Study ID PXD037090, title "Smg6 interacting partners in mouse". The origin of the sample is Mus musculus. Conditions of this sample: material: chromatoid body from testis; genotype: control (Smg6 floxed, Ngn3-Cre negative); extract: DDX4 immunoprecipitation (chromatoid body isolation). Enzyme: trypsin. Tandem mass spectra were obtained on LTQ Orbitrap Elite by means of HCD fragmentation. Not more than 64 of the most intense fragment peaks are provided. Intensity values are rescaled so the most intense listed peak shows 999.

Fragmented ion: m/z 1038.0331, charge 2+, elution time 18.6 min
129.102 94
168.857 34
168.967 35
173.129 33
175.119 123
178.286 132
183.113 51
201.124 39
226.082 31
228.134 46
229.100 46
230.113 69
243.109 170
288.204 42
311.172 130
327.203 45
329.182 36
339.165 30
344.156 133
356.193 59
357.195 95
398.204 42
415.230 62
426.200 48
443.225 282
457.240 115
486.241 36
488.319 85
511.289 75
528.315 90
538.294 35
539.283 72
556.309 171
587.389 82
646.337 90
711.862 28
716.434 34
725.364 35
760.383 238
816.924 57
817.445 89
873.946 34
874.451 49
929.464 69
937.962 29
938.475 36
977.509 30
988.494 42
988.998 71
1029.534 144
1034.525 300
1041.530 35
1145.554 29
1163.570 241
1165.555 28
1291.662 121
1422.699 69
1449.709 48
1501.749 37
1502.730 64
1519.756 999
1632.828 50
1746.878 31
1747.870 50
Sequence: VTQNLPMKEGC[Carbamidomethyl]TEVSLLR
Estimated probability: 99%
Mods: carbamidomethylation on C11
Elemental formula: C87H151N25O29S2
Calculated mass: 2074.0551 Da
Precursor mass error: -1.7 ppm
Intensity explained: 86%
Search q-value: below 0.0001
Organism: Mus musculus
Order taken from the database: C11-T12, S15-L16
Ions assigned: y13 = 1519.76; y9 = 1034.53; b4 = 443.23; y10 = 1163.57; y13^2 = 760.38; b5 = 556.31; int(QN) = 243.11; precursor-17^2 = 1029.53; int(TQN) = 344.16; b3-18 = 311.17; y1 = 175.12; y11 = 1291.66; int(TQNL) = 457.24; int(PMK) = 357.20; y11^2 = 646.34; a5 = 528.32; y4 = 488.32; y5 = 587.39; b5-17 = 539.28; y17^2 13C = 989.00; int(TQ) = 230.11; y16-17^2 = 929.46; y12 = 1422.70; y13-17 = 1502.73; a4 = 415.23; int(QNL) = 356.19; y14^2 = 816.92; b2-18 = 183.11; y15 13C = 1747.87; y14 = 1632.83; y15^2 13C = 874.45; b4-17 = 426.20; int(NL) = 228.13; int(PM) = 229.10; y17^2 = 988.49; y2 = 288.20; b2 = 201.12; y13-18 = 1501.75; b3 = 329.18; b5-18 = 538.29; b9 = 1041.53; y15^2 = 873.95; y6 = 716.43; a2 = 173.13; y15 = 1746.88; y8 = 977.51; y16^2 = 937.96; y10-18 = 1145.55; y12^2 = 711.86